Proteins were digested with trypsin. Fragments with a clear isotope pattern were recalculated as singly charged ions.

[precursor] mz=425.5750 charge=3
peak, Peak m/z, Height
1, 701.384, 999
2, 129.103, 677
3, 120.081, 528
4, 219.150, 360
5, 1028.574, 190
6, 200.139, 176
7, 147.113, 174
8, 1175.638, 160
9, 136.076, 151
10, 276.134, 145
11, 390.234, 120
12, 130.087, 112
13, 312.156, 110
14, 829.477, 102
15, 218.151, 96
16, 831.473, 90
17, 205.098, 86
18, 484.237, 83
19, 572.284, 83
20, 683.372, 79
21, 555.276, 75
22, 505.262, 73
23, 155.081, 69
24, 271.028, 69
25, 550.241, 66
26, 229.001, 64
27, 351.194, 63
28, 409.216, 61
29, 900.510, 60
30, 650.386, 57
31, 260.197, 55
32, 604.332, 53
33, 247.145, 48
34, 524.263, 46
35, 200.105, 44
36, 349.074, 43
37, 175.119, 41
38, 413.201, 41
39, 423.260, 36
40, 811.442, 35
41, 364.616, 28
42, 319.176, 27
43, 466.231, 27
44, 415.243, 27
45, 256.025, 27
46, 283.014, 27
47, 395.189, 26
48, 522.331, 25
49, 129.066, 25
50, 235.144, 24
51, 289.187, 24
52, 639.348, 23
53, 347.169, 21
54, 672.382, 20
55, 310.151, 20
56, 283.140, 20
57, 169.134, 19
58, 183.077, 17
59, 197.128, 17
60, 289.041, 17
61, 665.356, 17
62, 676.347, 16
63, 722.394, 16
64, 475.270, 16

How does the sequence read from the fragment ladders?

The precursor at m/z 425.5750, charge 3+, has a neutral mass of 1273.703 Da.

y fragments, read from the C-terminus, starting with one water and one proton (19.018):
y1 147.113: +128.095 = K
y2 218.151: +71.038 = A
y3 289.187: +71.036 = A
y4 390.234: +101.047 = T
y5 505.262: +115.028 = D
y6 604.332: +99.070 = V
y7 701.384: +97.052 = P
y8 829.477: +128.093 = K
y9 900.510: +71.033 = A
y 1028.574: +128.064 = a gap that could be Q, or A + G
y 1175.638: +147.064 = F
Delta mass, final y ion to intact peptide (MH+): 99.07 = V

These steps get as far as VF<128.064>AKPVDTAAK, leaving the gaps open.

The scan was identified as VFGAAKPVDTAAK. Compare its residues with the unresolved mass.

128.064 = GA (calculated 128.059)
Peptide mass: 1273.703 Da (calculated).

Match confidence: 0.99
Annotation: 120.081 = immonium F | 129.066 = int GA | 129.103 = y1-H2O | 130.087 = y1-NH3 | 147.113 = y1 | 169.134 = int PV-CO | 197.128 = int PV | 200.105 = int GAA | 200.139 = y2-H2O | 205.098 = int FG | 218.151 = y2 | 219.150 = a2 | 247.145 = b2 | 276.134 = int FGA | 289.187 = y3 | 312.156 = int PVD | 347.169 = int FGAA | 351.194 = y7^2 | 390.234 = y4 | 413.201 = int PVDT | 415.243 = y8^2 | 484.237 = int PVDTA | 505.262 = y5 | 555.276 = int PVDTAA | 604.332 = y6 | 683.372 = y7-H2O | 701.384 = y7 | 829.477 = y8 | 900.510 = y9 | 1028.574 = y11 | 1175.638 = y12